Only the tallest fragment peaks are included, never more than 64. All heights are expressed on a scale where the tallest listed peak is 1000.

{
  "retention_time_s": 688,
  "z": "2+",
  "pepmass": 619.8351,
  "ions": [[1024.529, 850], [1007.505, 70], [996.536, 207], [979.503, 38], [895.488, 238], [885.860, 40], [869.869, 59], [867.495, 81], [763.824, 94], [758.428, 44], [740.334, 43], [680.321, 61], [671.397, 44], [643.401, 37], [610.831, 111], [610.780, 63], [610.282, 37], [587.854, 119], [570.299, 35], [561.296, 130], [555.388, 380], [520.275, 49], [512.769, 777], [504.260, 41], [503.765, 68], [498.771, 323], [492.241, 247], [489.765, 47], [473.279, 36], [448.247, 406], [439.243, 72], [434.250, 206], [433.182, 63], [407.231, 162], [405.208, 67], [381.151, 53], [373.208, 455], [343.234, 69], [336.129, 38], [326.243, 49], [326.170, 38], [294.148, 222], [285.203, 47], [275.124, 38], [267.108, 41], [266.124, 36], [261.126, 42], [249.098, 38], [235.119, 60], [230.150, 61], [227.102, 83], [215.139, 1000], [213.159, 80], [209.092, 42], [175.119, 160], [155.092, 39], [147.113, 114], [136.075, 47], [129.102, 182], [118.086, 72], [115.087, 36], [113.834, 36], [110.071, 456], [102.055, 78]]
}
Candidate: RKPVW[Trp->Kynurenin]SHEPV
Assignment confidence: 90%
Modifications: oxidation to kynurenine on W5; Formula: C56H87N17O15; Monoisotopic mass: 1237.6568 Da; Matched intensity: 56%; Cleavages seen: 6 of 9; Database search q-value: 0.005; Protein match: Enoyl-CoA hydratase domain-containing protein 3, mitochondrial (ECHDC3, Q96DC8); Residues: 294-303; Taxon: Homo sapiens; Residues the ladder does not order: R1-K2, P3-W5
Annotated peaks: 118.09 -> y1 +V, 215.14 -> y2 +P, 285.20 -> b2 +RK, 671.40 -> b5 +PVW[Trp->Kynurenin], 758.43 -> b6 +S, 895.49 -> b7 +H, 448.25 -> b7^2, 1024.53 -> b8 +E, 512.77 -> b8^2, 561.30 -> b9^2 +P, 326.17 -> y3-H2O, 740.33 -> y6-H2O, 439.24 -> b7-H2O^2, 1007.51 -> b8-NH3, 503.77 -> b8-H2O^2, 504.26 -> b8-NH3^2, 643.40 -> a5, 867.50 -> a7, 996.54 -> a8, 610.83 -> parent-H2O^2, 209.09 -> internal EP-H2O, 227.10 -> internal EP, 249.10 -> internal HE-H2O, 267.11 -> internal HE, 102.06 -> Imm-E, 110.07 -> Imm-H

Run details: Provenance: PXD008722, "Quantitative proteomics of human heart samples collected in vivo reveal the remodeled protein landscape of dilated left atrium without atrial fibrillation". The sample under study is from Homo sapiens. Experimental condition: material: right atrium biopsy; clinical group: mitral valve regurgitation; fraction: 9. The protease used was trypsin. Setup: Q Exactive, HCD.